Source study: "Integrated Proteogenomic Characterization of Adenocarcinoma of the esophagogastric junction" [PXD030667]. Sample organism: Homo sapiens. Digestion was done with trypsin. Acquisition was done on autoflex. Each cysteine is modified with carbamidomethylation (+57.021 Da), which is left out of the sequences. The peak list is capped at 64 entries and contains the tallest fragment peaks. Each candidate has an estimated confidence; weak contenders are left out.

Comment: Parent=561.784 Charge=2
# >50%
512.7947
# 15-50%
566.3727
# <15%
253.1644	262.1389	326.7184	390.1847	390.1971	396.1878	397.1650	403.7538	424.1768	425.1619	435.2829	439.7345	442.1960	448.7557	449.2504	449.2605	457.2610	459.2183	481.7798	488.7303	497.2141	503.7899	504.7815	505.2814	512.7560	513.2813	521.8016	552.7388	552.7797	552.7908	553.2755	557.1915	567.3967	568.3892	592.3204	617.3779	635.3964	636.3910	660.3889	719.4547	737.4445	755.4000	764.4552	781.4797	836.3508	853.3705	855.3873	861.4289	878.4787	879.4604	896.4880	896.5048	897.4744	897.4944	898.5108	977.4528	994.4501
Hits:
1. LRPAKS(ph)QDK, probability 99%
Explained intensity: 66%; Taxon: Homo sapiens; Measured neutral mass: 1121.553 Da; Order not shown by the fragments: L1-R2, P3-K5
Peak annotations: {"262.1389": "y2", "390.1971": "y3", "557.1915": "y4", "853.3705": "y7", "566.3727": "b5", "861.4289": "b7", "488.7303": "b8(2+)", "459.2183": "y4-H3PO4", "755.4000": "y7-H3PO4", "836.3508": "y7-NH3", "253.1644": "b2-NH3", "635.3964": "b6-H3PO4", "878.4787": "b8-H3PO4", "512.7947": "prec-H3PO4(2+)", "552.7797": "prec-H2O(2+)", "553.2755": "prec-NH3(2+)"}